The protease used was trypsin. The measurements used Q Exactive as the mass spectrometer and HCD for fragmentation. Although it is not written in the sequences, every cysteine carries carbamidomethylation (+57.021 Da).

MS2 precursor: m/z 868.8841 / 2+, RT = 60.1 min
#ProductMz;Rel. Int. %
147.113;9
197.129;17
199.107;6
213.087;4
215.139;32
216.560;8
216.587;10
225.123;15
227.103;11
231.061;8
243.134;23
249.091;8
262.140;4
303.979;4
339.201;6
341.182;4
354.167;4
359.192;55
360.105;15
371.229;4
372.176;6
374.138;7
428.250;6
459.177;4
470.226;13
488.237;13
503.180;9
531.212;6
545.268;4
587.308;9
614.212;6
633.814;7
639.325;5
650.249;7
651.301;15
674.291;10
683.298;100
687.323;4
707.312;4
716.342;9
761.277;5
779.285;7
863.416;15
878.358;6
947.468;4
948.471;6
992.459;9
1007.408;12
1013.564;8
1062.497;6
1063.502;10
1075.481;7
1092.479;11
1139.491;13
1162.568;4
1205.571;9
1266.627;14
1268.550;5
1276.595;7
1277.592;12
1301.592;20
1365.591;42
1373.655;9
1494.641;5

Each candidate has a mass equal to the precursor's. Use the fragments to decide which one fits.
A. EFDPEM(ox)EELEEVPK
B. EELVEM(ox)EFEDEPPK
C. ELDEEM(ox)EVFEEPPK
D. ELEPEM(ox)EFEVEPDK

Best fit: D

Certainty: 99%
Matched peaks:
mz,ion
147.113,y1
199.107,internal-EP-CO
213.087,internal-PD
215.139,a2
225.123,b2-H2O
227.103,internal-EP
243.134,b2
262.140,y2
341.182,y3-H2O
354.167,b3-H2O
359.192,y3
372.176,b3
374.138,internal-PEM(ox)
470.226,y4-H2O
488.237,y4
503.180,internal-EPEM(ox)
587.308,y5
650.249,internal-PEM(ox)EF
651.301,y11-CH4SO++
674.291,y11-H2O++
683.298,y11++
716.342,y6
863.416,y7
992.459,y8
1139.491,y9
1268.550,y10
1301.592,y11-CH4SO
1365.591,y11
1494.641,y12